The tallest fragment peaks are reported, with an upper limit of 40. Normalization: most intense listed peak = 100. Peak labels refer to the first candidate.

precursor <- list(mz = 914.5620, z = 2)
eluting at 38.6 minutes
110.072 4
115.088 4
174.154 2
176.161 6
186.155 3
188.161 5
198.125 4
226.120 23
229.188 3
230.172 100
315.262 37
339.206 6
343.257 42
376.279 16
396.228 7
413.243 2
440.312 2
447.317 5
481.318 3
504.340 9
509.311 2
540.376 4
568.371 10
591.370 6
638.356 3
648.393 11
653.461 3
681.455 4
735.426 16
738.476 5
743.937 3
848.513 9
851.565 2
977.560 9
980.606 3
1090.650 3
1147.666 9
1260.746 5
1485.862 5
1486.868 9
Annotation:
198.125 → int. PQ-CO
226.120 → int. PQ
230.172 → cleaved tag
315.262 → a1
339.206 → int. PQL
343.257 → b1
376.279 → y1
396.228 → int. PQLG
413.243 → int. LGIE
440.312 → b2
447.317 → y2
504.340 → y3
509.311 → int. PQLGI
540.376 → a3
568.371 → b3
591.370 → y4
638.356 → int. PQLGIE
648.393 → y5
653.461 → a4
681.455 → b4
735.426 → y6
738.476 → b5
848.513 → y7
851.565 → b6
977.560 → y8
980.606 → b7
1090.650 → y9
1147.666 → y10
1260.746 → y11
1485.862 → y13
1486.868 → y13 M+1
Candidates:
1) (+229.16)-LPQLGIELSGSGAK(+229.16) - very high
Molecular formula: C76[13C]8H144N18[15N]2O24 | Calculated monoisotopic mass: 1827.0871 Da | Precursor mass error: +12.2 ppm | Intensity explained: 92% | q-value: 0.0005 | Residues whose order the peaks leave open: none

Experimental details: A single TMT-labelled proteomics run of an Erwinia sample, apparently testing acquisition settings (Top10 HCD, isolation width 2, stepped collision energy 45, 60 min gradient). For digestion, trypsin was used. The fragments were produced by HCD.